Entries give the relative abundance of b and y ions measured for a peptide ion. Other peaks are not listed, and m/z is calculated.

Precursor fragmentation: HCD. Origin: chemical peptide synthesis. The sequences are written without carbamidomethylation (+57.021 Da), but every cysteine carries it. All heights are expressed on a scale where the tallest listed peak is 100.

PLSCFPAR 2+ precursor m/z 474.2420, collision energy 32
mz: 175.12, i: 8, assignment: y1
mz: 211.14, i: 19, assignment: b2
mz: 298.18, i: 6, assignment: b3
mz: 343.21, i: 11, assignment: y3
mz: 458.21, i: 1, assignment: b4
mz: 490.28, i: 10, assignment: y4
mz: 650.31, i: 15, assignment: y5
mz: 737.34, i: 100, assignment: y6
mz: 850.42, i: 34, assignment: y7

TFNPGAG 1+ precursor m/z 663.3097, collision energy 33
mz: 147.08, i: 2, assignment: y2
mz: 204.10, i: 5, assignment: y3
mz: 249.12, i: 14, assignment: b2
mz: 301.15, i: 100, assignment: y4
mz: 363.17, i: 6, assignment: b3
mz: 415.19, i: 12, assignment: y5
mz: 517.24, i: 1, assignment: b5
mz: 588.28, i: 3, assignment: b6

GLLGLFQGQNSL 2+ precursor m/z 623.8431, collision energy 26
mz: 132.10, i: 34, assignment: y1
mz: 171.11, i: 46, assignment: b2
mz: 219.13, i: 59, assignment: y2
mz: 284.20, i: 49, assignment: b3
mz: 333.18, i: 29, assignment: y3
mz: 341.22, i: 91, assignment: b4
mz: 454.30, i: 84, assignment: b5
mz: 518.26, i: 39, assignment: y5
mz: 601.37, i: 32, assignment: b6
mz: 646.32, i: 36, assignment: y6
mz: 729.43, i: 21, assignment: b7
mz: 786.45, i: 5, assignment: b8
mz: 793.38, i: 100, assignment: y7
mz: 906.47, i: 10, assignment: y8
mz: 914.51, i: 21, assignment: b9
mz: 963.49, i: 28, assignment: y9
mz: 1028.55, i: 28, assignment: b10
mz: 1076.57, i: 5, assignment: y10
mz: 1115.58, i: 23, assignment: b11

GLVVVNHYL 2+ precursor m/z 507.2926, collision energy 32
mz: 132.10, i: 4, assignment: y1
mz: 171.11, i: 100, assignment: b2
mz: 270.18, i: 92, assignment: b3
mz: 295.17, i: 11, assignment: y2
mz: 369.25, i: 14, assignment: b4
mz: 372.71, i: 2, assignment: y6²⁺
mz: 432.22, i: 71, assignment: y3
mz: 546.27, i: 50, assignment: y4
mz: 645.34, i: 86, assignment: y5
mz: 719.42, i: 3, assignment: b7
mz: 744.40, i: 93, assignment: y6
mz: 843.47, i: 31, assignment: y7

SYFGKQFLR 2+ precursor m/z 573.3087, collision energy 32
mz: 175.12, i: 17, assignment: y1
mz: 251.10, i: 40, assignment: b2
mz: 288.20, i: 5, assignment: y2
mz: 346.22, i: 6, assignment: y5²⁺
mz: 374.73, i: 15, assignment: y6²⁺
mz: 398.17, i: 4, assignment: b3
mz: 435.27, i: 14, assignment: y3
mz: 448.26, i: 74, assignment: y7²⁺
mz: 455.19, i: 2, assignment: b4
mz: 529.79, i: 16, assignment: y8²⁺
mz: 563.33, i: 41, assignment: y4
mz: 691.42, i: 18, assignment: y5
mz: 711.35, i: 2, assignment: b6
mz: 748.45, i: 100, assignment: y6
mz: 858.41, i: 2, assignment: b7
mz: 895.51, i: 96, assignment: y7
mz: 971.50, i: 1, assignment: b8
mz: 1058.58, i: 1, assignment: y8